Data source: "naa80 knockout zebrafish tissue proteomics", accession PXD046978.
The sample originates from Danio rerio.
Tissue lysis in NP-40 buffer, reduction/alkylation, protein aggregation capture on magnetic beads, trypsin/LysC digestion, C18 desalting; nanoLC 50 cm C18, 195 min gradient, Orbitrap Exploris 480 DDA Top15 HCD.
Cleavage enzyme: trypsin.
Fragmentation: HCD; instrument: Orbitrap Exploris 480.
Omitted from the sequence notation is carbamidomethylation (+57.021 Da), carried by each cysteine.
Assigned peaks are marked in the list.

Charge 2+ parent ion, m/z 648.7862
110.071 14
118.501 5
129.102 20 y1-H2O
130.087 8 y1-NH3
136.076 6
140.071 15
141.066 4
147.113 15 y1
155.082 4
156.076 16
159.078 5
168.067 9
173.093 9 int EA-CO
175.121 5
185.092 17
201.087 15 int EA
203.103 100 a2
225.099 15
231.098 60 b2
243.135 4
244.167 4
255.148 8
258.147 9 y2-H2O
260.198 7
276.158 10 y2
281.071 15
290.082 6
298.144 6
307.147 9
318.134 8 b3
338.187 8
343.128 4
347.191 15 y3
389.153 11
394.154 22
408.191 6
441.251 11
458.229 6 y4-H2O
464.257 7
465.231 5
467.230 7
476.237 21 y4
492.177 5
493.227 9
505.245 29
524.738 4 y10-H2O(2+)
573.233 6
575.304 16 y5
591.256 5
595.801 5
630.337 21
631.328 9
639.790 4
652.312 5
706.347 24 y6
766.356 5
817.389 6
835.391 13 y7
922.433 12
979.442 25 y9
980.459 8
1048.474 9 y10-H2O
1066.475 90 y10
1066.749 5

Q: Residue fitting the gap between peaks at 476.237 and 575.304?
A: The gap comes to 99.067. The residue that fits is valine (V), residue mass 99.068.

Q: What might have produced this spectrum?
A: TESGSEMVEAEK
Match probability: 0.99